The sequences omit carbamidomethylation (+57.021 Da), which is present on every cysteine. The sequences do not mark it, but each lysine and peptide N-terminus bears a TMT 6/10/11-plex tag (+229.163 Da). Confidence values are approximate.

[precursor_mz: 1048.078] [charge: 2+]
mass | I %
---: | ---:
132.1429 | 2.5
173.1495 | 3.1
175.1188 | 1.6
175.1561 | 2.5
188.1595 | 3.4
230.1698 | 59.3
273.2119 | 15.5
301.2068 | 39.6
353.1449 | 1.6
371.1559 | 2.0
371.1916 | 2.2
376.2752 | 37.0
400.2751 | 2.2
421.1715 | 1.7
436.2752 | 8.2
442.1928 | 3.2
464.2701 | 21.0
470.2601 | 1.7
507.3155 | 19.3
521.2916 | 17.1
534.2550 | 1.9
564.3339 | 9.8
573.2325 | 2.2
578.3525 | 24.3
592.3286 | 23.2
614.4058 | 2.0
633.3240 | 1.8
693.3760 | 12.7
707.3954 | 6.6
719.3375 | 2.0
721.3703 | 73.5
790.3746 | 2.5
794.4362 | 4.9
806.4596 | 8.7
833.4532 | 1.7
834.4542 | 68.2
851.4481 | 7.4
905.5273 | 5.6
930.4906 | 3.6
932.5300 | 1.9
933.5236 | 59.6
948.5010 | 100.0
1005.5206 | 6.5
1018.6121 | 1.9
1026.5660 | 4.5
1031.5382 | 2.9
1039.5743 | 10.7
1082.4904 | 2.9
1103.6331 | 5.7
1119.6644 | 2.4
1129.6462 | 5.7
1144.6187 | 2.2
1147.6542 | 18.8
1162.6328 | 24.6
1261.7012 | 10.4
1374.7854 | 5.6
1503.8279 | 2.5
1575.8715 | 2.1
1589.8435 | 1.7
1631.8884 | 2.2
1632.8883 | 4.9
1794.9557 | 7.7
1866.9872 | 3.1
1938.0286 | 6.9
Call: AYGAELVLTPGSEAMK (99%)
Modifications: only the fixed ones; Elemental formula: C88[13C]8H157N19[15N]2O28S; Calculated monoisotopic mass: 2094.1437 Da; Intensity explained: 90%; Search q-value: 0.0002; From protein: Cysteine synthase (cysK, P63870); Residues whose order the peaks leave open: L8-T9, G11-S12
Fragment assignments: whole tag at 230.1698 | a1+ at 273.2119 | b1+ at 301.2068 | internal PGSE at 371.1559 | internal GAEL at 371.1916 | y1+ at 376.2752 | internal YGAE at 421.1715 | a2+ at 436.2752 | internal PGSEA at 442.1928 | b2+ at 464.2701 | y2+ at 507.3155 | b3+ at 521.2916 | a4+ at 564.3339 | internal PGSEAM at 573.2325 | y3+ at 578.3525 | b4+ at 592.3286 | a5+ at 693.3760 | y4+ at 707.3954 | b5+ at 721.3703 | a6+ at 806.4596 | b6+ at 834.4542 | y6+ at 851.4481 | a7+ at 905.5273 | y7-H2O+ at 930.4906 | b7+ at 933.5236 | y7+ at 948.5010 | y8-H2O+ at 1031.5382 | precursor-NH3++ at 1039.5743 | a9+ at 1119.6644 | b9-H2O+ at 1129.6462 | y9-H2O+ at 1144.6187 | b9+ at 1147.6542 | y9+ at 1162.6328 | y10+ at 1261.7012 | y11+ at 1374.7854 | y12+ at 1503.8279 | y14+ at 1631.8884 | y15+ at 1794.9557

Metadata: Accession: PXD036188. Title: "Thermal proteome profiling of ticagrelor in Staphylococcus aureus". Organism: Staphylococcus aureus. The sample: tmt mix: ticagrelor doses and temperatures (2D thermal proteome profiling). The proteins underwent trypsin digestion. Instrument: Q Exactive.